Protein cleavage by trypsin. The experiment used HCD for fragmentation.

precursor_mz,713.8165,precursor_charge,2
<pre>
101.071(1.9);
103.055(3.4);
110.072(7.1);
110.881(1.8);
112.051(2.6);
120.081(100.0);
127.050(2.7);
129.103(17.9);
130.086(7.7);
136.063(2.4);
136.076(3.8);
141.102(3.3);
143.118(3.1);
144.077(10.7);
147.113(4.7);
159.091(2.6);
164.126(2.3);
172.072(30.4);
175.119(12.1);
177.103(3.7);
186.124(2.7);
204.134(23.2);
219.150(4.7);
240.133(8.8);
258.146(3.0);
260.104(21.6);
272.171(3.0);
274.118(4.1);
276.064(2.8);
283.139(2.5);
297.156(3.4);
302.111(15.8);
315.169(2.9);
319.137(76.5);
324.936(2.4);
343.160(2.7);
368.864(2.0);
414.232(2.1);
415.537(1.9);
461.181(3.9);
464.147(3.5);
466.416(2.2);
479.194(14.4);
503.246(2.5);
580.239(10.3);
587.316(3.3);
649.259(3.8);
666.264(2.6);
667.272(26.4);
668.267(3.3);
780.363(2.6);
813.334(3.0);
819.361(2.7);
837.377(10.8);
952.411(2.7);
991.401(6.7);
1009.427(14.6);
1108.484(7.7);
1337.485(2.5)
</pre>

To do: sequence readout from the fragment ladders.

The precursor ion at m/z 713.8165 carries charge 2+, so its neutral mass is 1425.618 Da.

The y ions, taken from the C-terminus, build up from water plus a proton (19.018):
y1 147.113: +128.095 = K
y2 204.134: +57.021 = G
y4 479.194: +275.060 = possibly C(+57.02) + D
y5 580.239: +101.045 = T
y6 667.272: +87.033 = S
y7 780.363: +113.091 = L/I
y8 837.377: +57.014 = G
y9 952.411: +115.034 = D
y10 1009.427: +57.016 = G
Remainder from the last y ion to MH+: 417.20 = a gap, not read here

b-ion series, N-terminus onward, starting at 1.007 (a proton):
b2 172.072: +171.065 = possibly G + N
b3 319.137: +147.065 = F
b ion 1108.484: +789.347 = a gap, not read here
The last b ion falls 300.13 short of MH+ minus water, which corresponds to possibly H + Y, or N + W

Across the two ladders, b 319.137 to the complement of y 1009.427: 99.07 = V
Across the two ladders, b 1108.484 to the complement of y 479.194: 160.04 = C(+57.02)
Across the two ladders, b 1108.484 to the complement of y 204.134: 115.02 = maybe D

From these steps alone: (171.065 Da)FVGDGLSTC[Carbamidomethyl](115.02 Da)GK. Leu and Ile weigh the same, so both are written L.

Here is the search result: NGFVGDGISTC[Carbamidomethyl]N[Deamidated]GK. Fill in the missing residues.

- NG: calculated 171.064, observed 171.065
- N[Deamidated]: calculated 115.027, observed 115.02
Calculated mass 1425.619 Da; observed 1425.618 Da.

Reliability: high, 99%
Assignments: y1 +K 147.113, y2 +G 204.134, y4 +C[Carbamidomethyl]N[Deamidated] 479.194, y5 +T 580.239, y6 +S 667.272, y7 +I 780.363, y8 +G 837.377, y9 +D 952.411, y10 +G 1009.427, b2 +NG 172.072, b3 +F 319.137, b11 1108.484, y1-H2O 129.103, y1-NH3 130.086, y2-H2O 186.124, y4-H2O 461.181, y6-H2O 649.259, y8-H2O 819.361, b3-NH3 302.111, a2 144.077, internal GIS-H2O 240.133, internal GIS 258.146, internal C[Carbamidomethyl]N[Deamidated] 276.064, internal GDGI 343.160, internal STC[Carbamidomethyl]N[Deamidated] 464.147, Imm-F 120.081